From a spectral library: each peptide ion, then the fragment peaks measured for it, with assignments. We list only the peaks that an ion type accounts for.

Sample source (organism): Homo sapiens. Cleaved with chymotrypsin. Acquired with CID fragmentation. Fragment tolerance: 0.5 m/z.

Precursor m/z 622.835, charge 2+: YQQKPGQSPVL
264.03 41 a2
292.10 60 b2
328.28 41 y3
415.36 27 y4
420.28 32 b3
526.22 47 y5-17
543.21 19 y5
548.24 45 b4
557.24 84 b10^2+
697.35 73 y7
698.20 43 y7 isotope
825.39 51 y8
830.36 43 b7
917.49 44 b8
953.58 100 y9
954.65 28 y9 isotope
Assignment confidence: 99%

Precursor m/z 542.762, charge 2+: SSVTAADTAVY
182.06 31 y1
281.17 7 y2
428.21 13 b5-18
446.24 6 b5
499.32 23 b6-18
517.28 100 b6
518.25 17 b6 isotope
533.59 39 precursor-18^2+
568.26 93 y5
569.20 19 y5 isotope
632.29 13 b7
633.30 6 b7 isotope
639.26 13 y6
786.30 5 b9-18
804.48 8 b9
885.44 6 b10-18
903.48 35 b10
904.45 18 b10 isotope
Assignment confidence: 99%

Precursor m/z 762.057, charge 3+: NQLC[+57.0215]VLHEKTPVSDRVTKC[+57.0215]
243.11 20 b2
531.21 28 y9^2+
598.30 9 b5-17
612.25 15 b10^2+
615.42 14 b5
710.76 20 y12^2+ or b12^2+
835.59 43 y14^2+
994.49 20 b8
1021.89 100 y17^2+
1053.75 48 b18^2+
1061.55 27 y9
1122.65 21 b9
1223.51 11 b10
Assignment confidence: 99%